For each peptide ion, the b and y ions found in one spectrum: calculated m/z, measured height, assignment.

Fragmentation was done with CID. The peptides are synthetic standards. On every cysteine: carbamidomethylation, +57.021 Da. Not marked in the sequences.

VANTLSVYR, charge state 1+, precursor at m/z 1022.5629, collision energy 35
338.182[350] (y2), 386.203[250] (b4), 437.251[999] (y3), 499.287[316] (b5), 524.283[566] (y4)
586.320[150] (b6), 637.367[916] (y5), 685.388[183] (b7), 738.414[782] (y6), 848.451[166] (b8)
852.457[483] (y7), 923.495[166] (y8)

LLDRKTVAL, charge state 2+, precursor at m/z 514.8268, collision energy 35
203.139[42] (y2), 227.175[83] (b2), 302.207[28] (y3), 313.703[42] (b5^2+), 342.202[69] (b3)
344.229[153] (y6^2+), 401.743[833] (y7^2+), 403.255[42] (y4), 413.761[83] (b7^2+), 449.279[833] (b8^2+)
458.285[999] (y8^2+), 498.303[97] (b4), 531.350[14] (y5), 626.398[28] (b5), 687.451[83] (y6)
727.446[14] (b6), 802.478[291] (y7), 826.515[69] (b7), 897.552[111] (b8)

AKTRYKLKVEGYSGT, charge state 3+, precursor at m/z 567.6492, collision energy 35
374.727[20] (b6^2+), 431.269[20] (b7^2+), 495.316[50] (b8^2+), 541.298[121] (y10^2+), 544.851[71] (b9^2+)
609.372[91] (b10^2+), 637.883[30] (b11^2+), 712.315[50] (y7), 719.414[464] (b12^2+), 748.446[20] (b6)
751.404[61] (y13^2+), 762.930[323] (b13^2+), 791.441[999] (b14^2+)

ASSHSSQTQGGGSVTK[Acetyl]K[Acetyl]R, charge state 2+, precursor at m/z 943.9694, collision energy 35
345.224[100] (y2), 383.167[120] (b4), 470.199[190] (b5), 487.275[40] (y9^2+), 515.330[230] (y3)
551.304[20] (y10^2+), 557.231[70] (b6), 601.828[10] (y11^2+), 616.378[569] (y4), 636.284[10] (b14^2+)
665.857[20] (y12^2+), 685.290[150] (b7), 686.808[40] (b15^2+), 715.446[100] (y5), 752.889[40] (y14^2+)
771.861[30] (b16^2+), 786.338[170] (b8), 802.478[220] (y6), 821.419[310] (y15^2+), 859.500[240] (y7)
864.935[310] (y16^2+), 908.451[160] (y17^2+), 914.396[340] (b9), 916.521[400] (y8), 971.418[80] (b10)
973.543[999] (y9), 1028.439[70] (b11), 1085.461[80] (b12), 1101.601[420] (y10), 1172.493[60] (b13)
1202.649[539] (y11), 1271.561[140] (b14), 1330.707[150] (y12), 1372.609[100] (b15), 1417.739[519] (y13)
1504.771[330] (y14), 1542.714[100] (b16), 1712.820[170] (b17)